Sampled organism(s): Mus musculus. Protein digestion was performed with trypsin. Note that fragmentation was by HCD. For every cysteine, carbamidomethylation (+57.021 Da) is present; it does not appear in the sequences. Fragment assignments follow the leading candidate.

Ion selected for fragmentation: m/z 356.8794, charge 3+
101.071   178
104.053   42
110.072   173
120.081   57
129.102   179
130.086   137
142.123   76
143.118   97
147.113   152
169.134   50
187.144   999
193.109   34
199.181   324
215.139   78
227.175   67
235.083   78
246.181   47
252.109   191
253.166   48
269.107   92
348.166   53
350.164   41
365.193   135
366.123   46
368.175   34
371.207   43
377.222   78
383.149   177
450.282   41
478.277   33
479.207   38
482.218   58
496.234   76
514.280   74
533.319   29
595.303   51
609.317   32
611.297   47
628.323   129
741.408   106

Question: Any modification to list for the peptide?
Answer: Negative.

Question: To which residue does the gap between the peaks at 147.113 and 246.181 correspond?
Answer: They sit 99.068 apart, and that matches valine (V) (residue mass 99.068).

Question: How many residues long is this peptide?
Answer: Number of residues: 9.

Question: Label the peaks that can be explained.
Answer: 147.113 [y1 +K], 246.181 [y2 +V], 377.222 [y3 +M], 514.280 [y4 +H], 628.323 [y5 +N], 741.408 [y6 +L], 371.207 [y6++], 215.139 [b2 +TL], 129.102 [y1-H2O], 130.086 [y1-NH3], 611.297 [y5-NH3], 187.144 [a2], 199.181 [int LL-CO], 227.175 [int LL], 252.109 [int NH], 269.107 [int HM], 365.193 [int LNH], 368.175 [int HMV], 383.149 [int NHM], 478.277 [int LLNH], 482.218 [int NHMV], 496.234 [int LNHM], 104.053 [immonium M], 110.072 [immonium H]

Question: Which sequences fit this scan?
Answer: TLLLNHMVK 99%

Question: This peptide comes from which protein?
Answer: Transforming growth factor-beta-induced protein ig-h3 (Tgfbi, P82198), residues 433 to 441.

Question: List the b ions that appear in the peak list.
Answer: b2.

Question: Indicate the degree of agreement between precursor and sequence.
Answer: We calculate m/z 356.8793, so the error is +0.2 ppm.